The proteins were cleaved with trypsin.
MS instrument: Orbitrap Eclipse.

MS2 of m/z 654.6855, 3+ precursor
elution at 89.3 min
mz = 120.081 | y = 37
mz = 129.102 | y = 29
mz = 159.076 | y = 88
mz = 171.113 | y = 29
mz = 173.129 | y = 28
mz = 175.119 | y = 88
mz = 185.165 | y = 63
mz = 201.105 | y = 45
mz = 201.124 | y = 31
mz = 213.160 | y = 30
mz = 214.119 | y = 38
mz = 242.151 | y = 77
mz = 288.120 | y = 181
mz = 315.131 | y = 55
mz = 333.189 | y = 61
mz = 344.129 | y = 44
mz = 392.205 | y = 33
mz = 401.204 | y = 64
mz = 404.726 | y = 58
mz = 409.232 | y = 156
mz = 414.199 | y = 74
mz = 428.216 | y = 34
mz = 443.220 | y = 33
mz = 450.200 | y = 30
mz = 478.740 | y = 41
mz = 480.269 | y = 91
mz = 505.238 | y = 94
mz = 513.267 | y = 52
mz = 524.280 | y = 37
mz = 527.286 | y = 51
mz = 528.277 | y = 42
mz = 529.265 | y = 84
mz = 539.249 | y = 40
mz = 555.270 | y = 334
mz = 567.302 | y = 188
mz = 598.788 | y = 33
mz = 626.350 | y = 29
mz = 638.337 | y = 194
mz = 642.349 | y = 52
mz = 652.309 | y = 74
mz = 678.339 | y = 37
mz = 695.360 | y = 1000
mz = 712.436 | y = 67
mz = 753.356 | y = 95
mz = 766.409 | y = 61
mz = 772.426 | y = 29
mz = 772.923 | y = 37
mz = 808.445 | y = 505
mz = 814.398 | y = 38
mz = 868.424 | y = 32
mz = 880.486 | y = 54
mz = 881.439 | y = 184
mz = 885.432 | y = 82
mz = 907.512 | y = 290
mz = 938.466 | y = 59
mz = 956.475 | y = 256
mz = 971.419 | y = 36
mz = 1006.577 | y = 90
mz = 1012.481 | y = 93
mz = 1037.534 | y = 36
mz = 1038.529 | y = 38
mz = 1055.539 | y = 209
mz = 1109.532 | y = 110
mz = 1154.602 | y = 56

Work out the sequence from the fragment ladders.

Precursor m/z = 654.6855, charge = 3+, neutral mass = 1961.035 Da.

Reading the y ions from the C-terminus, with water plus a proton (19.018) as the start:
y1 175.119: +156.101 = R
y3 409.232: +234.113 = possibly A + Y, or F + S, or H + P
y4 480.269: +71.037 = A
y5 567.302: +87.033 = S
y6 638.337: +71.035 = A
y7 695.360: +57.023 = G
y8 808.445: +113.085 = L/I
y9 907.512: +99.067 = V
y10 1006.577: +99.065 = V
Going from the last y ion to the whole peptide (MH+): 955.46 = an unresolved gap

In the b series, reading runs from the N-terminus and begins at a proton (1.007):
b2 159.076: +158.069 = possibly A + S, or G + T
b3 288.120: +129.044 = E
b4 401.204: +113.084 = L/I
b5 529.265: +128.061 = Q
b6 642.349: +113.084 = L/I
b8 814.398: +172.049 = possibly D + G
b9 885.432: +71.034 = A
b10 956.475: +71.043 = A
b11 1055.539: +99.064 = V
b12 1154.602: +99.063 = V

These singly charged ions give only part of the sequence: (158.069 Da)ELQL(172.049 Da)AAVVLGASA(234.113 Da)R. Mass does not tell L from I, so L stands for either.

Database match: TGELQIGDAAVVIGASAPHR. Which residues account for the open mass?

158.069 Da is TG, whose residues add up to 158.069.
172.049 Da is GD, whose residues add up to 172.048.
234.113 Da is PH, whose residues add up to 234.112.
The peptide's calculated mass is 1961.033 Da.

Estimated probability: 99%
Ions assigned:
159.08 → b2+
171.11 → int IG
175.12 → y1+
185.17 → int VI-CO
213.16 → int VI
242.15 → int LQ
288.12 → b3+
315.13 → int GDAA
392.21 → y3-NH3+
401.20 → b4+
404.73 → y8++
409.23 → y3+
414.20 → int QIGD
428.22 → int GELQ
480.27 → y4+
529.27 → b5+
567.30 → y5+
638.34 → y6+
642.35 → b6+
678.34 → y7-NH3+
695.36 → y7+
772.43 → y16-H2O++
772.92 → y16-H2O++ isotope
808.45 → y8+
814.40 → b8+
885.43 → b9+
907.51 → y9+
938.47 → b10-H2O+
956.48 → b10+
1006.58 → y10+
1037.53 → b11-H2O+
1038.53 → b11-H2O+ isotope
1055.54 → b11+
1154.60 → b12+
Probably mixed in: LSPMDLESVYR, charge 2, m/z 655.33; its peaks: b2+ 201.12, y4+ 524.28, y6+ 766.41, y7+ 881.44, y8+ 1012.48, y9+ 1109.53